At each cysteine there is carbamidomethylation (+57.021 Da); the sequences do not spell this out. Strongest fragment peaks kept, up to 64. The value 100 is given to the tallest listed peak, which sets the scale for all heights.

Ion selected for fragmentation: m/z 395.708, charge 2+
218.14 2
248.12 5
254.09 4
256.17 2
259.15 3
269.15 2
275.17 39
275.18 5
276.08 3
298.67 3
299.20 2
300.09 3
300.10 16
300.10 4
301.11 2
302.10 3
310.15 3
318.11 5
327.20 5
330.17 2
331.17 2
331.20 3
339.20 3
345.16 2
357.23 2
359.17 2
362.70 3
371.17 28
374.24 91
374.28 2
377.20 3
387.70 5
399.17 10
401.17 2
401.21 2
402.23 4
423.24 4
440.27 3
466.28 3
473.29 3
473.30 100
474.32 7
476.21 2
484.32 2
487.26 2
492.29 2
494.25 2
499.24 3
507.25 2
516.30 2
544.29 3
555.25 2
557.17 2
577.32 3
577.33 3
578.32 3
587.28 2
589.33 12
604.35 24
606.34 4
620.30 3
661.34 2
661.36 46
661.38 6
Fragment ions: y3 (275.17), b3-18 (300.10), b3 (318.11), int(VVGA) (327.20), y4 (374.24), b4-18 (399.17), y5 (473.30), b6-18 (555.25), y6 (604.35), y7 (661.36)
Interpretation: EGMVVGAK
Certainty: firm
Modifications: none; Chemical formula: C33H59N9O11S; Calculated mass: 789.4055 Da; Taxon: Caulobacter vibrioides; Precursor neutral mass: 789.401 Da

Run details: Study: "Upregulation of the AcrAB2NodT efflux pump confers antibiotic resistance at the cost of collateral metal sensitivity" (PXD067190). Material from Caulobacter vibrioides was analysed. Sample conditions: material: whole cells (total protein fraction). The protease here was trypsin. Instrument for these spectra: timsTOF Pro.